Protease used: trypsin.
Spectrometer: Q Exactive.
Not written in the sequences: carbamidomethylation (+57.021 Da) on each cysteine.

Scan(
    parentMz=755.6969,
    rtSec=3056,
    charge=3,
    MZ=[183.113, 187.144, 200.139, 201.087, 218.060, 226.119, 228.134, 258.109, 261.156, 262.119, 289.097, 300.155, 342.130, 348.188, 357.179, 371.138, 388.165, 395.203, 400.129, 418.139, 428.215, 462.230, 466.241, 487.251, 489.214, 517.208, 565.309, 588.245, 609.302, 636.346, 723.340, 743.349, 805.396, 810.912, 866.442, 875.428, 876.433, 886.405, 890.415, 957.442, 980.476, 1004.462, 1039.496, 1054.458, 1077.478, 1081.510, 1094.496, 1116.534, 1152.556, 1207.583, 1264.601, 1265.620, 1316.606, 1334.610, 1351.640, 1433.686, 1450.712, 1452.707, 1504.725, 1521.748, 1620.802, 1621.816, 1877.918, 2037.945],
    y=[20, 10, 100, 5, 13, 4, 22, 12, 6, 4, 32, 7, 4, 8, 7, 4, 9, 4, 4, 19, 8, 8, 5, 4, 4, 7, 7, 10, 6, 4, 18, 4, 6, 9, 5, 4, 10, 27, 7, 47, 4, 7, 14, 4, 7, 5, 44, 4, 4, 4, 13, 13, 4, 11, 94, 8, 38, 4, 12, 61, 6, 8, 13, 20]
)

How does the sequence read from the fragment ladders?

With m/z 755.6969 and charge 3+, the precursor has a neutral mass of 2264.069 Da.

y fragments, read from the C-terminus, starting with one water and one proton (19.018):
y2 261.156: +242.138 = a gap that may be E + L/I, or K + N (this step gives no order)
y3 348.188: +87.032 = S
y4 462.230: +114.042 = N
y5 609.302: +147.072 = F
y6 723.340: +114.038 = N
y7 886.405: +163.065 = Y
y8 957.442: +71.037 = A
y9 1094.496: +137.054 = H
y10 1207.583: +113.087 = L/I
y11 1264.601: +57.018 = G
y12 1351.640: +87.039 = S
y13 1450.712: +99.072 = V
y14 1521.748: +71.036 = A
y15 1620.802: +99.054 = V
y(n) 1877.918: +257.116 = a gap that may be A + W, or E + Q (this step gives no order)
y(n) 2037.945: +160.027 = C(+57.02)
Intact peptide (MH+) less the final y ion: 227.13 = a gap that may be A + R, or L/I + N, or Q + V (this step gives no order)

The b-ion series, read from the N-terminus, with a start of 1.007 (one proton):
b2 228.134: +227.127 = a gap that may be A + R, or L/I + N, or Q + V (this step gives no order)
b3 388.165: +160.031 = C(+57.02)

These steps get as far as (227.127 Da)C(257.116 Da)VAVSGLHAYNFNS(242.138 Da), leaving the gaps open. L stands for leucine or isoleucine, which have the same mass.

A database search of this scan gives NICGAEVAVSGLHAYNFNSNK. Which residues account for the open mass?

NI accounts for the 227.127 gap (calc. 227.127).
GAE accounts for the 257.116 gap (calc. 257.101).
NK accounts for the 242.138 gap (calc. 242.138).
Peptide mass: 2264.064 Da (calculated).

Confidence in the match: confident, 99%
Annotation: 200.139 -> a2; 1351.640 -> y12; 1521.748 -> y14; 957.442 -> y8; 1094.496 -> y9; 1450.712 -> y13; 289.097 -> internal CGA; 886.405 -> y7; 228.134 -> b2; 2037.945 -> y19; 418.139 -> internal CGAE; 723.340 -> y6; 1877.918 -> y18; 218.060 -> internal CG; 1264.601 -> y11; 1504.725 -> y14-NH3; 258.109 -> internal GAE; 1334.610 -> y12-NH3; 388.165 -> b3; 810.912 -> y15^2; 348.188 -> y3; 1433.686 -> y13-NH3; 462.230 -> y4; 1621.816 -> y15 isotope; 300.155 -> internal AEV; 1077.478 -> y9-NH3; 357.179 -> internal GAEV; 261.156 -> y2; 609.302 -> y5; 1620.802 -> y15; 201.087 -> internal AE; 262.119 -> internal NF; 371.138 -> b3-NH3; 1207.583 -> y10; 875.428 -> y16^2
Probably co-isolated: YPGVLDTAQVAYGR, charge 2, m/z 755.39; its peaks: 395.203 -> y3; 466.241 -> y4; 565.309 -> y5; 980.476 -> y9